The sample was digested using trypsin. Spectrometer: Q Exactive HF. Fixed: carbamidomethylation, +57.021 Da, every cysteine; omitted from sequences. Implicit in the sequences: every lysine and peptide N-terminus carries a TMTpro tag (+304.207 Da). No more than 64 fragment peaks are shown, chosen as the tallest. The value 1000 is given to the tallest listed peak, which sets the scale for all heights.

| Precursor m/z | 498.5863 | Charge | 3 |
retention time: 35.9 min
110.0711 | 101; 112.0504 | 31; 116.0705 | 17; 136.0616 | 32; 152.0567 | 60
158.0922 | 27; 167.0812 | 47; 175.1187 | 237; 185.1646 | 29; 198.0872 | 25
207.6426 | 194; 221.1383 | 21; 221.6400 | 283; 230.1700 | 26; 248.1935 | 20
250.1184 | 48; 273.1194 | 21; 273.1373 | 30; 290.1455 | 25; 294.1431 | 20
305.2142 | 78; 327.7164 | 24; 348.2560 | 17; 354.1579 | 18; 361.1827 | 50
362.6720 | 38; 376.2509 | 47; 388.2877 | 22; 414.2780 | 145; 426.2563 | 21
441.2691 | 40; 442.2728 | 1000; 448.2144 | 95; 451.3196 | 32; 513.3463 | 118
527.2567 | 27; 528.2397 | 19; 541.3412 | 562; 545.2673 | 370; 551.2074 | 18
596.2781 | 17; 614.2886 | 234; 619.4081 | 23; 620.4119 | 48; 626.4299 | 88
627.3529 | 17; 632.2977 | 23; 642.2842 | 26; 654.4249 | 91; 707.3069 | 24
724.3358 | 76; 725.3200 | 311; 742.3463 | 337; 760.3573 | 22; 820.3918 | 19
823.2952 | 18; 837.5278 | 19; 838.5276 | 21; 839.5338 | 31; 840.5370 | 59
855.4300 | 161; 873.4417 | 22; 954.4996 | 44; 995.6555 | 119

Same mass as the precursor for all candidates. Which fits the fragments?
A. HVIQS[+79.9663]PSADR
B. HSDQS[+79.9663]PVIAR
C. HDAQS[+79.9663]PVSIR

Choice A, HVIQS[+79.9663]PSADR. Ion matches (b and y): 11 for A, 3 for B and 3 for C.

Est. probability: 0.99
Peak labels: 110.0711 = immonium H, 158.0922 = y1-NH3, 175.1187 = y1, 221.6400 = b1²⁺, 273.1194 = y2-NH3, 273.1373 = y5²⁺, 290.1455 = y2, 305.2142 = whole tag, 327.7164 = b3²⁺, 361.1827 = y3, 414.2780 = a1, 426.2563 = b5-H3PO4²⁺, 442.2728 = b1, 448.2144 = y4, 513.3463 = a2, 527.2567 = y5-H2O, 528.2397 = y5-NH3, 541.3412 = b2, 545.2673 = y5, 614.2886 = y6-H3PO4, 626.4299 = a3, 654.4249 = b3, 742.3463 = y7-H3PO4, 823.2952 = y7-NH3, 855.4300 = y8-H3PO4, 954.4996 = y9-H3PO4